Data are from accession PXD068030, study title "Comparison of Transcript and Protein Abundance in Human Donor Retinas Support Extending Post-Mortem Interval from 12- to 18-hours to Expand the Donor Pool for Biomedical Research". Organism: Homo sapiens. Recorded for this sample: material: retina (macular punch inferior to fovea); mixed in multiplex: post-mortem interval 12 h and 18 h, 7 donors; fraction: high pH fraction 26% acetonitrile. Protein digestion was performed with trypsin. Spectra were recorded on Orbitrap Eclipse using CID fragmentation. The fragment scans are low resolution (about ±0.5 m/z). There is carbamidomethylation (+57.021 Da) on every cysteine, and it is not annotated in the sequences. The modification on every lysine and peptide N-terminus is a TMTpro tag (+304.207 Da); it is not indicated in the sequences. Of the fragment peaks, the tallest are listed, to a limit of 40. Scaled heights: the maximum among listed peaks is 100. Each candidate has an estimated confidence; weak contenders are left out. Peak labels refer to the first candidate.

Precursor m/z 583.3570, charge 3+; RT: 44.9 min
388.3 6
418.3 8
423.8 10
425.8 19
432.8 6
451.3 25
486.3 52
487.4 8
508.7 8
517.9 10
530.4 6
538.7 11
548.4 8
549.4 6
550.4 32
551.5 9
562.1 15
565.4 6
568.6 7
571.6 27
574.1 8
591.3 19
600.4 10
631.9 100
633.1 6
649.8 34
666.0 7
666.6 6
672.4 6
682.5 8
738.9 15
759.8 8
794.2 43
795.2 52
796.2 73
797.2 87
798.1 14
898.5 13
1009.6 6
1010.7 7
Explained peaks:
y4	486.3
y6	672.4
y8	898.5
y9^2	666.0
b1	418.3
b2^2	425.8
b4^2	538.7
b6^2	631.9
b7^2	682.5
b8^2	738.9
b5-H2O^2	565.4
y4 13C	487.4
Best hit: LKPEADTLPR, 99%
PTMs: only the fixed ones
Intensity explained: 32%
Protein: Hepatic and glial cell adhesion molecule (HEPACAM, Q14CZ8)
Location: 289-298
Species: Homo sapiens